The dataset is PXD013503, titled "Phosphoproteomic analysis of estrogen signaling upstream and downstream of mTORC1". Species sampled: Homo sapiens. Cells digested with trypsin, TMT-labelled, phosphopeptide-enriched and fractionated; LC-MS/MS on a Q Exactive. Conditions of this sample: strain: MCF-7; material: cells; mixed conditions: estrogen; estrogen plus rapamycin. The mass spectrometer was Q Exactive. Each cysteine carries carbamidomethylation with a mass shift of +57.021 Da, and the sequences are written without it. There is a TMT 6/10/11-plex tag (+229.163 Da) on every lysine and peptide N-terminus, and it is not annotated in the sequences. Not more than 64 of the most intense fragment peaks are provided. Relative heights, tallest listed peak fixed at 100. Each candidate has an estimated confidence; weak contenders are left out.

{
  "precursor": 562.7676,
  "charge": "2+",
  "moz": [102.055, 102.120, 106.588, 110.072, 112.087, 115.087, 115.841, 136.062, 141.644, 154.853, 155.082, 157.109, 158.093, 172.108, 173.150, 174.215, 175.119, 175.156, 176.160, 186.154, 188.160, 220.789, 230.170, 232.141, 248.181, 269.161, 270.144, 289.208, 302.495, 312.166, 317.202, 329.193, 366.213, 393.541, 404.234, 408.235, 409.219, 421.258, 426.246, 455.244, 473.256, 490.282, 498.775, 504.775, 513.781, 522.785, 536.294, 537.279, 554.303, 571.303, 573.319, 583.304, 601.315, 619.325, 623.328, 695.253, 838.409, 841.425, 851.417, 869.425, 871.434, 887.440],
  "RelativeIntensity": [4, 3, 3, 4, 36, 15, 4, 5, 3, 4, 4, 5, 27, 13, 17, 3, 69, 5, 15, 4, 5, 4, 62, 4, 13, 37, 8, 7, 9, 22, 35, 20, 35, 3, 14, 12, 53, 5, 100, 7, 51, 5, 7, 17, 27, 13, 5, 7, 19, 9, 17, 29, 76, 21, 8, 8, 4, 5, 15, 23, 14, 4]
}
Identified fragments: 175.12 y1 | 232.14 y2 | 329.19 y3 | 426.25 y4 | 554.30 y5 | 317.20 b1 | 404.23 b2 | 157.11 y1-H2O | 158.09 y1-NH3 | 312.17 y3-NH3 | 408.24 y4-H2O | 409.22 y4-NH3 | 537.28 y5-NH3 | 623.33 y6-H3PO4 | 473.26 b3-H3PO4 | 601.32 b4-H3PO4 | 289.21 a1 | 513.78 p-H3PO4++ | 155.08 internal PG | 112.09 R-NH3 immonium | 230.17 whole tag
Assignment: SSS[Phospho]QPPGR - 0.98
Mods: phosphorylation on S3
Elemental formula: C40[13C]4H75N13[15N]O18P
Theoretical neutral mass: 1123.5226 Da
Intensity explained: 61%
Protein match: Inositol-trisphosphate 3-kinase B (ITPKB, P27987)
Taxon: Homo sapiens
Measured neutral mass: 1123.521 Da
Residues whose order the peaks leave open: none